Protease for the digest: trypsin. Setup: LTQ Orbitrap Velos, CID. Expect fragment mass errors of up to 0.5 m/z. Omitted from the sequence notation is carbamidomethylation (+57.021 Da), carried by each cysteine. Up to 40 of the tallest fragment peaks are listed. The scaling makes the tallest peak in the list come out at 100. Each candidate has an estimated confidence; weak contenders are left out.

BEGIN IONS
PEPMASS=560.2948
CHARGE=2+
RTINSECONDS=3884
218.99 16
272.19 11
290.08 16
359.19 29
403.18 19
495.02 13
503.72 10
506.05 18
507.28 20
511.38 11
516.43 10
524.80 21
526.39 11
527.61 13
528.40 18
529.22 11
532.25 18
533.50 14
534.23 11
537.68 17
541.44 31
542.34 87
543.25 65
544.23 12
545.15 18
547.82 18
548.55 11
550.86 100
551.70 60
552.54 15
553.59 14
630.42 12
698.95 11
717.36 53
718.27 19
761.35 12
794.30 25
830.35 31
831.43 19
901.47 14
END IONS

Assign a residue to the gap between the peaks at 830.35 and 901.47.
For a gap of 71.12, the match is alanine (A), with residue mass 71.04.

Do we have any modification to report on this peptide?
Yes, the peptide has oxidation on M1.

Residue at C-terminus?
Arginine [R].

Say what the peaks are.
- b2, 218.99
- y2, 272.19
- b3, 290.08
- y3, 359.19
- b4, 403.18
- parent-H2O 2+, 550.86
- y6, 630.42
- y7, 717.36
- y7 iso1, 718.27
- b8, 761.35
- y8, 830.35
- y8 iso1, 831.43
- y9, 901.47

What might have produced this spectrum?
M[Oxidation]AAISASLSPR (confident)

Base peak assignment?
The ion parent-H2O 2+ accounts for m/z 550.86: the whole peptide after loss of water.

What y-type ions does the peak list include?
y2, y3, y6, y7, y8 and y9.